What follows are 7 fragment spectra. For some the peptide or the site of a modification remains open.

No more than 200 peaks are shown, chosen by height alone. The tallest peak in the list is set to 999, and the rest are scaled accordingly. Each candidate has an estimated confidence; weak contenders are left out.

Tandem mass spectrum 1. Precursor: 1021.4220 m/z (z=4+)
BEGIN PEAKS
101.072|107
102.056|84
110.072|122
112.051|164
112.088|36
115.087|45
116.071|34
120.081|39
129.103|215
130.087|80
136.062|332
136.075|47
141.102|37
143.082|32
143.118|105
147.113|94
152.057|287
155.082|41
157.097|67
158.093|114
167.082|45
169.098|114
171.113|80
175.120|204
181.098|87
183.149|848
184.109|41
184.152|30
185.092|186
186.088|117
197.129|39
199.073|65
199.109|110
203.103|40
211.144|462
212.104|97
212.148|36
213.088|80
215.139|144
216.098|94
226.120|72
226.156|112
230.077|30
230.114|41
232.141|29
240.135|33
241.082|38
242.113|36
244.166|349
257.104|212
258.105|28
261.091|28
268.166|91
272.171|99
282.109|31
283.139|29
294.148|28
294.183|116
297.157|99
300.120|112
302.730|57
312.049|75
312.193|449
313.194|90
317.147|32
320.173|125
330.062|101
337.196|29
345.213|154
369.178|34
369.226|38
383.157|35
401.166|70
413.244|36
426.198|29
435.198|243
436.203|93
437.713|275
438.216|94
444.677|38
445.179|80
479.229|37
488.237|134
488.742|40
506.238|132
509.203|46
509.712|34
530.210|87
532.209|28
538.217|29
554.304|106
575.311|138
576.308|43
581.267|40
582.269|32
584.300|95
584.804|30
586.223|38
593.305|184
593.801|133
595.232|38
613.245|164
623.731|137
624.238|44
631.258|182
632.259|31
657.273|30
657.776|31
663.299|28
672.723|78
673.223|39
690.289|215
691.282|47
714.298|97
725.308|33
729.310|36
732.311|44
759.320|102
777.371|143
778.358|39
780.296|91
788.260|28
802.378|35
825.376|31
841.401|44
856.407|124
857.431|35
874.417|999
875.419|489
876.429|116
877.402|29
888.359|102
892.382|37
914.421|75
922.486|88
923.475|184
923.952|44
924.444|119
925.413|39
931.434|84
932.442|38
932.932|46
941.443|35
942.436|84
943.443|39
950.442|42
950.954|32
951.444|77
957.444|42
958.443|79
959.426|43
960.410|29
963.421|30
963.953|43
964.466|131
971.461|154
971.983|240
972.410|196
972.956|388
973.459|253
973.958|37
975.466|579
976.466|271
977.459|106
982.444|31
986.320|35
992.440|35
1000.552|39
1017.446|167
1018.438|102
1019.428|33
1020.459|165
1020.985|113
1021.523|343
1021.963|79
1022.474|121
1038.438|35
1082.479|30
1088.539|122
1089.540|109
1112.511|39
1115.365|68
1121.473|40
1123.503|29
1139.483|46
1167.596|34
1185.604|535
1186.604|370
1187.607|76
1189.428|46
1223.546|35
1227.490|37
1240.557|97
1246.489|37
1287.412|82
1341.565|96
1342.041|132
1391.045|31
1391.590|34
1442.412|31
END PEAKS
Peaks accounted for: 147.113 [y1], 244.166 [y2], 345.213 [y3], 575.311 [y5], 777.371 [y7], 874.417 [y8], 437.713 [y8++], 975.466 [y9], 488.237 [y9++], 1185.604 [y11], 593.305 [y11++], 320.173 [b2], 435.198 [b3], 506.238 [b4], 788.260 [b6], 1442.412 [b12], 129.103 [y1-H2O], 130.087 [y1-NH3], 226.156 [y2-H2O], 856.407 [y8-H2O], 958.443 [y9-NH3], 479.229 [y9-H2O++], 1167.596 [y11-H2O], 584.300 [y11-H2O++], 690.289 [b6-H3PO4], 986.320 [b8-H3PO4], 1115.365 [b9-H3PO4], 1287.412 [b11-H3PO4], 672.723 [b12-H3PO4++], 230.077 [int(GDG)], 242.113 [int(GPS)], 282.109 [int(PSD-H2O)], 294.183 [int(TPI-H2O)], 300.120 [int(PSD)], 312.193 [int(TPI)], 317.147 [int(SQT)], 401.166 [int(TPSD)], 413.244 [int(TPIT)], 445.179 [int(PSME)], 530.210 [int(PSDTE)], 532.209 [int(PSMES)], 631.258 [int(PSDTET)], 101.072 [Q immonium], 102.056 [E immonium], 110.072 [H immonium], 112.088 [R-NH3 immonium], 136.075 [Y immonium], 313.194 [int(TPI) isotope], 436.203 [b3 isotope], 438.216 [y8++ isotope], 488.742 [y9++ isotope], 584.804 [y11-H2O++ isotope], 593.801 [y11++ isotope], 632.259 [int(PSDTET) isotope], 673.223 [b12-H3PO4++ isotope], 875.419 [y8 isotope], 876.429 [y8 2nd isotope], 976.466 [y9 isotope], 1186.604 [y11 isotope], 1187.607 [y11 2nd isotope]
Suggested sequence: RYDAS[Phospho]DS[Phospho]EEGDGITTGPSHPSMESQTPITPSDTETPK selected as M+2 80%

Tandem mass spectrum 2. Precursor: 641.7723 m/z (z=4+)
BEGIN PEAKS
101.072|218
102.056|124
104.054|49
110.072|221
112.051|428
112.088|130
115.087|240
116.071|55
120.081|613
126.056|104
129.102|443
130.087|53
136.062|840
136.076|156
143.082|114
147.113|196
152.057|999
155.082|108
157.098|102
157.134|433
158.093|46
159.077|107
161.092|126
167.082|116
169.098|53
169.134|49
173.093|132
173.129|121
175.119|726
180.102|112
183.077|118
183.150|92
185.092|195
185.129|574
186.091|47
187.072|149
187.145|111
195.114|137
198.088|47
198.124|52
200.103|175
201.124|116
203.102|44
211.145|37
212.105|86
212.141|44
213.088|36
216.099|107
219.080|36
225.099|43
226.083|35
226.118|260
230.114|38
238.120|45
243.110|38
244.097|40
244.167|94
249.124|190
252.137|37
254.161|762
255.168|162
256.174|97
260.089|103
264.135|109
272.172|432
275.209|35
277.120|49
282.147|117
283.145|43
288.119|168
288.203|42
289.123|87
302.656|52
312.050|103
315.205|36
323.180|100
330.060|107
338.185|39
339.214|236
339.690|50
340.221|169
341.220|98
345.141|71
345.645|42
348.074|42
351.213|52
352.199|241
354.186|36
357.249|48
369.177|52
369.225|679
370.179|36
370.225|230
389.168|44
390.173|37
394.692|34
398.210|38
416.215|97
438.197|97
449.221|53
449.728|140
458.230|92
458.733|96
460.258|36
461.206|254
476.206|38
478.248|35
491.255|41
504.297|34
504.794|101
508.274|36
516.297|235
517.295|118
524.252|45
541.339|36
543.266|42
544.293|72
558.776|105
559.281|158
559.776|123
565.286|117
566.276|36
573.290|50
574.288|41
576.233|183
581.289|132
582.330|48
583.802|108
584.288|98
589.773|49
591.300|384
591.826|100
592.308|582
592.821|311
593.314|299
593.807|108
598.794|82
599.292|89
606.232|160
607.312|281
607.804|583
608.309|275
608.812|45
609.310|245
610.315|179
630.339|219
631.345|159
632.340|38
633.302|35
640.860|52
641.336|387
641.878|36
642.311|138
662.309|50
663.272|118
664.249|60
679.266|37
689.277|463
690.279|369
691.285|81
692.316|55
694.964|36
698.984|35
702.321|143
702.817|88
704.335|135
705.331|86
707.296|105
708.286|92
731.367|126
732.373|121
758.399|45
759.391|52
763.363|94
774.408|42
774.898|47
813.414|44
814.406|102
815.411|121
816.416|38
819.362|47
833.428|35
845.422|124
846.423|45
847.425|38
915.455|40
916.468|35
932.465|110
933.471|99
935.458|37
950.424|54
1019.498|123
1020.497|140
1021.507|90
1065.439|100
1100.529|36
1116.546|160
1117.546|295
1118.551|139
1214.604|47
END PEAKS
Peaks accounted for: 175.119 [y1], 461.206 [y4], 576.233 [y5], 704.335 [y6], 819.362 [y7], 1065.439 [y9], 702.321 [y12++], 689.277 [y17+++], 708.286 [y18+++], 185.129 [b2], 663.272 [b18+++], 158.093 [y1-NH3], 438.197 [b9-NH3++], 157.134 [a2], 101.072 [Q immonium], 104.054 [M immonium], 112.088 [R-NH3 immonium], 702.817 [y12++ isotope]
Suggested sequence: LAAQGGS[Phospho]ARST[Phospho]PQLDMDKDGNDR selected as M+1 35%; LAAQGGSARS[Phospho]T[Phospho]PQLDMDKDGNDR selected as M+1 25%; LAAQGGS[Phospho]ARS[Phospho]TPQLDMDKDGNDR selected as M+1 10%
Positional isomers that this scan does not fully resolve.

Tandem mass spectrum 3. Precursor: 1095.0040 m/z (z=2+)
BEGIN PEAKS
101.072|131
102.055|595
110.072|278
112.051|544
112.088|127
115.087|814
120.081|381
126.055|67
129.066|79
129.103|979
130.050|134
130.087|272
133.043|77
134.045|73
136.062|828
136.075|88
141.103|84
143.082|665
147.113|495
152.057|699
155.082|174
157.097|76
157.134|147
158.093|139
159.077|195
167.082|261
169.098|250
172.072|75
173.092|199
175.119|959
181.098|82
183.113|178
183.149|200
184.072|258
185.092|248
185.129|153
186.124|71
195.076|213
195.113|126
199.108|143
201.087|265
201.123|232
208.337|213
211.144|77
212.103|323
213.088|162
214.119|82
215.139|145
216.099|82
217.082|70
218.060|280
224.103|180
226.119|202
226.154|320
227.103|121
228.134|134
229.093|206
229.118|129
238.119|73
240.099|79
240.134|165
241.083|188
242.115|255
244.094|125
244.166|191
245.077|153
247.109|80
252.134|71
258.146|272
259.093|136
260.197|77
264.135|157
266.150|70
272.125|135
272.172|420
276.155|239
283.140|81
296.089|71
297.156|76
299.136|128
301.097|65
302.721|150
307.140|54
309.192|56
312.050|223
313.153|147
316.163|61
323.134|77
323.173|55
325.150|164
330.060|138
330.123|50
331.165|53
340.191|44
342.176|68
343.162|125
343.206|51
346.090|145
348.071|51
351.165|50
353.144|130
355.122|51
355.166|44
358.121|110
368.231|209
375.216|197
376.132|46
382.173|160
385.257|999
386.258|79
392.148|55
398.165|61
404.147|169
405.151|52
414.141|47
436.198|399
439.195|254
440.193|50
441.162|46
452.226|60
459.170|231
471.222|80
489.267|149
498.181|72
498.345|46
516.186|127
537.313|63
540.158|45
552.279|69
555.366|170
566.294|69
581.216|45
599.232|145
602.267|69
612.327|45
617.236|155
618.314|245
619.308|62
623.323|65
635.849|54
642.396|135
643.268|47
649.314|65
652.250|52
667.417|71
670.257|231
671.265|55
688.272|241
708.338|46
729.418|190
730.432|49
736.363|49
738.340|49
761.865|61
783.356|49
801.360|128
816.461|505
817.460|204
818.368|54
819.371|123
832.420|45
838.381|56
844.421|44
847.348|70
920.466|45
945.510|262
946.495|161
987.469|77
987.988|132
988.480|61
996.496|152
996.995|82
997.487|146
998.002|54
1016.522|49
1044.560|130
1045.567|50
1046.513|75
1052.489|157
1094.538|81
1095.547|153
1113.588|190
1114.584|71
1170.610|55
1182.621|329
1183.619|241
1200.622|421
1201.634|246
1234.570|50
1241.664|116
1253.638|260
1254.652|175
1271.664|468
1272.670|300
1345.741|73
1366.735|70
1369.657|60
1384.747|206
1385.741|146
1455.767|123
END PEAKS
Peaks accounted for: 175.119 [y1], 385.257 [y3], 498.345 [y4], 555.366 [y5], 642.396 [y6], 729.418 [y7], 816.461 [y8], 945.510 [y9], 1044.560 [y10], 1369.657 [y13], 218.060 [b2], 376.132 [b4], 819.371 [b9], 158.093 [y1-NH3], 368.231 [y3-NH3], 1113.588 [y11-H3PO4], 1200.622 [y12-H3PO4], 1271.664 [y13-H3PO4], 1384.747 [y14-H3PO4], 1455.767 [y15-H3PO4], 358.121 [b4-H2O], 459.170 [b5-H2O], 516.186 [b6-H2O], 617.236 [b7-H2O], 688.272 [b8-H2O], 801.360 [b9-H2O], 240.134 [int(SGL-H2O)], 258.146 [int(SGL)], 331.165 [int(TGTA)], 102.055 [E immonium], 112.088 [R-NH3 immonium], 133.043 [C(cam) immonium], 386.258 [y3 isotope], 817.460 [y8 isotope], 1045.567 [y10 isotope], 1114.584 [y11-H3PO4 isotope], 1201.634 [y12-H3PO4 isotope], 1272.670 [y13-H3PO4 isotope], 1385.741 [y14-H3PO4 isotope]
Suggested sequence: GC[Carbamidomethyl]GTTGTAIASS[Phospho]VESSSGLPIR selected as M+1 90%; GC[Carbamidomethyl]GTTGTAIAS[Phospho]SVESSSGLPIR selected as M+1 5%
Positional isomers that this scan does not fully resolve.

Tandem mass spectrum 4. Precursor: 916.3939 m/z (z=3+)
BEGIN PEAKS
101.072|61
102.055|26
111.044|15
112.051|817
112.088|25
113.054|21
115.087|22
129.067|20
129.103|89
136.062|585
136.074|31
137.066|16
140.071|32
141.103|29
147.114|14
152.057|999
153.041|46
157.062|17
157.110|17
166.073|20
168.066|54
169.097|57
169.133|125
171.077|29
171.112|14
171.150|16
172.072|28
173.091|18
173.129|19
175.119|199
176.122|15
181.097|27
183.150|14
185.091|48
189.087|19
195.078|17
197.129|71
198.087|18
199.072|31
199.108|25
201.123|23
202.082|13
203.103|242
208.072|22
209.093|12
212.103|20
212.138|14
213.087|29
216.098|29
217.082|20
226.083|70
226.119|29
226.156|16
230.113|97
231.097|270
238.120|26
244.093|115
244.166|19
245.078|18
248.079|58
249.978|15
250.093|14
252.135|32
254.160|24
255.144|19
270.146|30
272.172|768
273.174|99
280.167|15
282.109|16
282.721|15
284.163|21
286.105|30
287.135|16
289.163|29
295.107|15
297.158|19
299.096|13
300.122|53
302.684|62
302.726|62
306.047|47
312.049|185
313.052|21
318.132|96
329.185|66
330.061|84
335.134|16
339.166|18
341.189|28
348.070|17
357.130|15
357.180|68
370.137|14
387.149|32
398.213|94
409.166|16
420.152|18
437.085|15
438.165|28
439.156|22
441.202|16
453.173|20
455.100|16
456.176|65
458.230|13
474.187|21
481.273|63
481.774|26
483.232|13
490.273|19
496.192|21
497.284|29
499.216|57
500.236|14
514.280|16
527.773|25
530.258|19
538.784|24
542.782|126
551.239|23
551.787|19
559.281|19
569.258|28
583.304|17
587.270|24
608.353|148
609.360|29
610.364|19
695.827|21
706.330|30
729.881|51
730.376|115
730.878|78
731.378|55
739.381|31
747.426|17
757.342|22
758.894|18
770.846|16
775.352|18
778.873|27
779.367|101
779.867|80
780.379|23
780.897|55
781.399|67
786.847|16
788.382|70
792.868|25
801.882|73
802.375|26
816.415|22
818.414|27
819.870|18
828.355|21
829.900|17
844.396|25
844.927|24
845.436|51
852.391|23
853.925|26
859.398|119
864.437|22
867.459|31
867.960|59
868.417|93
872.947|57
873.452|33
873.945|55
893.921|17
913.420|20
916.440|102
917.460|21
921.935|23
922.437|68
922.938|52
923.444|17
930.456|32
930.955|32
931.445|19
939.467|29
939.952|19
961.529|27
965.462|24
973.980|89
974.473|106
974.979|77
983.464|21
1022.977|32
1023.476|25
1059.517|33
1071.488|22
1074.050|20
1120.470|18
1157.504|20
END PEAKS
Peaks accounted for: 175.119 [y1], 272.172 [y2], 496.192 [y4], 706.330 [y6], 828.355 [y16++], 231.097 [b2], 318.132 [b3], 157.110 [y1-H2O], 254.160 [y2-H2O], 255.144 [y2-NH3], 398.213 [y4-H3PO4], 608.353 [y6-H3PO4], 775.352 [y7-H3PO4], 931.445 [y8-H3PO4], 1059.517 [y10-H3PO4], 530.258 [y10-H3PO4++], 779.367 [y16-H3PO4++], 893.921 [y19-H3PO4++], 213.087 [b2-H2O], 300.122 [b3-H2O], 387.149 [b4-H2O], 474.187 [b5-H2O], 587.270 [b6-H2O], 203.103 [a2], 198.087 [int(GAS-H2O)], 212.103 [int(GAT-H2O)], 216.098 [int(GAS)], 226.119 [int(PAG)], 230.113 [int(GAT)], 244.093 [int(N[Deamidated]GA)], 252.135 [int(ATP-H2O)], 270.146 [int(ATP)], 287.135 [int(GGAT)], 297.158 [int(PAGA)], 499.216 [int(PAGASN[Deamidated])], 102.055 [E immonium], 112.088 [R-NH3 immonium], 176.122 [y1 isotope], 273.174 [y2 isotope], 609.360 [y6-H3PO4 isotope], 610.364 [y6-H3PO4 2nd isotope], 779.867 [y16-H3PO4++ isotope]
Suggested sequence: TESSSLSNGGATPAGASN[Deamidated]GARS[Phospho]PLGS[Phospho]PR 60%; TESSSLSN[Deamidated]GGATPAGASNGARS[Phospho]PLGS[Phospho]PR 25%

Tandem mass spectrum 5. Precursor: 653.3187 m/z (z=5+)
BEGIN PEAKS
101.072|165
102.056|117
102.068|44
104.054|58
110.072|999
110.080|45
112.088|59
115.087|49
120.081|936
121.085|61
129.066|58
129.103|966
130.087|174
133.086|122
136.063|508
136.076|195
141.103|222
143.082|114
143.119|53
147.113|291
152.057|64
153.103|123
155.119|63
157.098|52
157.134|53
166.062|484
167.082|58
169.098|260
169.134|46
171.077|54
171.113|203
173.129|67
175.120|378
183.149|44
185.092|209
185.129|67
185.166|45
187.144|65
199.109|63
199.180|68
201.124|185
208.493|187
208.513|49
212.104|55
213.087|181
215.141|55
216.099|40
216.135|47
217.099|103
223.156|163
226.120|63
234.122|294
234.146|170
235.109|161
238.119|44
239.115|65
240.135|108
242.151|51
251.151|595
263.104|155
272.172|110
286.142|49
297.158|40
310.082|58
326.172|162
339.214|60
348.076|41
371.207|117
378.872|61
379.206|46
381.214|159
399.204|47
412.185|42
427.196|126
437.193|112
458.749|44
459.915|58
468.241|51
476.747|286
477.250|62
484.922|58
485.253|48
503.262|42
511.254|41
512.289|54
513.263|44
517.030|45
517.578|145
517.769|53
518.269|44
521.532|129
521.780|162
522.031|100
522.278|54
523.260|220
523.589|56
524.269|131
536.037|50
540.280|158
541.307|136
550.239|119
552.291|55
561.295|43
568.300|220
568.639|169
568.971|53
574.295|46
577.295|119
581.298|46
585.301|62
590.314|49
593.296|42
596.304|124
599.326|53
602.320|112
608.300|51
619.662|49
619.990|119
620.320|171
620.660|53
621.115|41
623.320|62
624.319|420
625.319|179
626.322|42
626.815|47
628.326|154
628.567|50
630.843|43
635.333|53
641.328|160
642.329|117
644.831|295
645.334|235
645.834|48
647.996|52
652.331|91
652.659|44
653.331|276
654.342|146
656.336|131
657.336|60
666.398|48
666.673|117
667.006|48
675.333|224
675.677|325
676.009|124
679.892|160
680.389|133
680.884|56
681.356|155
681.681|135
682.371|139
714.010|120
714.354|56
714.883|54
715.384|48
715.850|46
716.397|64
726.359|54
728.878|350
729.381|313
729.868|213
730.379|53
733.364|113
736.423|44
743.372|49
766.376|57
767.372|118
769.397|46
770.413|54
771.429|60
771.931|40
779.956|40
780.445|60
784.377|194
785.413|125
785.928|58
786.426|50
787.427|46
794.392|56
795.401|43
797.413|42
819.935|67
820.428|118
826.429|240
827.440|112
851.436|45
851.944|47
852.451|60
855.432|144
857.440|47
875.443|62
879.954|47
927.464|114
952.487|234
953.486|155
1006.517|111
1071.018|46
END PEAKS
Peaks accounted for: 147.113 [y1], 234.146 [y2], 381.214 [y3], 682.371 [y6], 826.429 [y8], 561.295 [y11++], 427.196 [b4], 540.280 [b5], 641.328 [b6], 714.010 [b20+++], 129.103 [y1-H2O], 130.087 [y1-NH3], 216.135 [y2-H2O], 1006.517 [y10-H2O], 552.291 [y11-H2O++], 171.077 [b2-H2O], 623.320 [b6-H2O], 503.262 [b10-H3PO4++], 581.298 [b11-H3PO4++], 286.142 [int(PST)], 101.072 [Q immonium], 110.072 [H immonium], 112.088 [R-NH3 immonium], 120.081 [F immonium], 121.085 [F immonium isotope], 624.319 [b6-H2O isotope], 625.319 [b6-H2O 2nd isotope], 626.322 [b6-H2O 3rd isotope], 642.329 [b6 isotope]
Suggested sequence: STTHLTPT[Phospho]PSRPSTQHGATTPPTGSSTLFSK selected as M+2 40%; STTHLTPTPSRPSTQHGATT[Phospho]PPTGSSTLFSK selected as M+2 20%; STTHLTPTPSRPSTQHGAT[Phospho]TPPTGSSTLFSK selected as M+2 10%; STTHLTPTPS[Phospho]RPSTQHGATTPPTGSSTLFSK selected as M+2 5%
Positional isomers that this scan does not fully resolve.

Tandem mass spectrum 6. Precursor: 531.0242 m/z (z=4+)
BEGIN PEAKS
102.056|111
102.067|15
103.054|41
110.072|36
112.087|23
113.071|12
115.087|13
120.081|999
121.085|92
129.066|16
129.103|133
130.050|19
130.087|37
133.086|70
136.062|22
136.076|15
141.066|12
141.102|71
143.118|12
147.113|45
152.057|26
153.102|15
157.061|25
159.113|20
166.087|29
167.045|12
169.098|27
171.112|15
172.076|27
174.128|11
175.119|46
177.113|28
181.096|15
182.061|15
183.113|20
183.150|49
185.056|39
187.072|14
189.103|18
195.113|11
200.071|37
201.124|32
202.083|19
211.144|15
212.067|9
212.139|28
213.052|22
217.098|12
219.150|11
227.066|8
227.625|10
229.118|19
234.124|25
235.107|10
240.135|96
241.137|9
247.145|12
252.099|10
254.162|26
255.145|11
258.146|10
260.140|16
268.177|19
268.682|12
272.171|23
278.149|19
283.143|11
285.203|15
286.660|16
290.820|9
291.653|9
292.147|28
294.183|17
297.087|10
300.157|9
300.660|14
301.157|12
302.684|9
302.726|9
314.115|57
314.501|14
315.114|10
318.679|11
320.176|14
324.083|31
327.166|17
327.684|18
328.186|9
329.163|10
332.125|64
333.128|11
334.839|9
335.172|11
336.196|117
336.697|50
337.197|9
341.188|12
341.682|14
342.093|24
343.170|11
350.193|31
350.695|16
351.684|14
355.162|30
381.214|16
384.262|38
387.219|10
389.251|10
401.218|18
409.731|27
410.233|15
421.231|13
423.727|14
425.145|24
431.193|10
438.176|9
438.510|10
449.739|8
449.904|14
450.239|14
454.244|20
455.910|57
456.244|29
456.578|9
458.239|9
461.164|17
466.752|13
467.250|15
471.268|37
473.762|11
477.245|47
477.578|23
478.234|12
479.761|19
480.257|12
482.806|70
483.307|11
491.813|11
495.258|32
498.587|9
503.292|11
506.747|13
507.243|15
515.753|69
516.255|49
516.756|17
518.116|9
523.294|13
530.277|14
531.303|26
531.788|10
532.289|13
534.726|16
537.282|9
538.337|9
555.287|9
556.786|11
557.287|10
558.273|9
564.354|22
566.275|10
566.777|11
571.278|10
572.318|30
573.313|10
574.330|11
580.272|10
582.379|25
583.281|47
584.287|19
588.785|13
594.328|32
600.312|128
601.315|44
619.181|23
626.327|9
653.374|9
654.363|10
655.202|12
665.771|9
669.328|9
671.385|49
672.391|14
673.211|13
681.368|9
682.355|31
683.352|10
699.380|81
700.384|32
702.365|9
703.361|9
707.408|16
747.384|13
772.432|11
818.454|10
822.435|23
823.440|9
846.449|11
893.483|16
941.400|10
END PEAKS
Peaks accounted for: none
Suggested sequence: unknown

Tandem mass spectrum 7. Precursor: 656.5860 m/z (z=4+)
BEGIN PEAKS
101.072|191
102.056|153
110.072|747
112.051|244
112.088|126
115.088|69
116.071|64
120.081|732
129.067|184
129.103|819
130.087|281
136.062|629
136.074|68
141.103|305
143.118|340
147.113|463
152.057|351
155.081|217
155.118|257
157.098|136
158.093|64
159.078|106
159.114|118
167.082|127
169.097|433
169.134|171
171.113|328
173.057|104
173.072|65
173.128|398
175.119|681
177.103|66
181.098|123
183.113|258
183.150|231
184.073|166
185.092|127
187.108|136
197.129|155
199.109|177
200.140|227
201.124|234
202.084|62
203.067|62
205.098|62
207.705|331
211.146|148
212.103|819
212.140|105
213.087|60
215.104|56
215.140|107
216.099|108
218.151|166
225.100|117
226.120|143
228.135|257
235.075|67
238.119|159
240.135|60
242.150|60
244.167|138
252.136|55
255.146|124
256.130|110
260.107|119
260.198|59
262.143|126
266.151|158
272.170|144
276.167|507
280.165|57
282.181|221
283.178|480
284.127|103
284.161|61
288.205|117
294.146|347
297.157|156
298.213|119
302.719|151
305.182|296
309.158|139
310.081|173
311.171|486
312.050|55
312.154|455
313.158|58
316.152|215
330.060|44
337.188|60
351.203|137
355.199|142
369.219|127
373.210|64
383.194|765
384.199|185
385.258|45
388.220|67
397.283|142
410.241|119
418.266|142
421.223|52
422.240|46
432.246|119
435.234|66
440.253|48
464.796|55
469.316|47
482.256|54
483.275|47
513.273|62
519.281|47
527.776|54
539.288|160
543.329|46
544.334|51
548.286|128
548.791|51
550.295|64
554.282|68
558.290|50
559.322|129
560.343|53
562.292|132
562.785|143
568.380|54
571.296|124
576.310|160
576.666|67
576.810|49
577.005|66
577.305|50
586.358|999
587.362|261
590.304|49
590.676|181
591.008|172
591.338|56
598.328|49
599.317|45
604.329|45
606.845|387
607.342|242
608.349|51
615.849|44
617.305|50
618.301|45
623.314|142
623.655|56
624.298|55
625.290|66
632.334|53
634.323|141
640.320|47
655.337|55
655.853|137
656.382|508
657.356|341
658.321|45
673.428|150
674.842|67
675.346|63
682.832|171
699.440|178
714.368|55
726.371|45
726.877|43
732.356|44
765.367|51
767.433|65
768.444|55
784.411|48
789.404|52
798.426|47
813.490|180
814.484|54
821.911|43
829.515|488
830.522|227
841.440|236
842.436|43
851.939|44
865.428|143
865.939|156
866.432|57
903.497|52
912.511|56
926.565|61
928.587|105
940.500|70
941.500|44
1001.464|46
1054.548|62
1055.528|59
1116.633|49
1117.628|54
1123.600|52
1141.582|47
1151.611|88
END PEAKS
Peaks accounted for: 147.113 [y1], 218.151 [y2], 305.182 [y3], 418.266 [y4], 586.358 [y6], 699.440 [y7], 813.490 [y8], 926.565 [y9], 129.067 [b2], 310.081 [b3], 625.290 [b13++], 129.103 [y1-H2O], 130.087 [y1-NH3], 200.140 [y2-H2O], 201.124 [y2-NH3], 212.103 [b3-H3PO4], 311.171 [b4-H3PO4], 798.426 [b8-H3PO4], 1151.611 [b13-H3PO4], 576.310 [b13-H3PO4++], 726.371 [b16-H3PO4++], 101.072 [a2], 226.120 [int(PAG)], 228.135 [int(AGV)], 266.151 [int(VPS-H2O)], 282.181 [int(IPA)], 284.161 [int(VPS)], 297.157 [int(PAGA)], 440.253 [int(PALSA)], 112.088 [R-NH3 immonium], 120.081 [F immonium], 576.810 [b13-H3PO4++ isotope], 587.362 [y6 isotope], 726.877 [b16-H3PO4++ isotope]
Suggested sequence: AGT[Phospho]VPSRFPAGAGVNSM[Oxidation]LNIPALSAK selected as M+1 85%

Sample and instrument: The sample was taken from Neurospora crassa. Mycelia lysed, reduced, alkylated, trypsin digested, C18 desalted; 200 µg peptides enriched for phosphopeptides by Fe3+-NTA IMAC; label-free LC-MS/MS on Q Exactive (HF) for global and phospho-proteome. Cleaved with trypsin.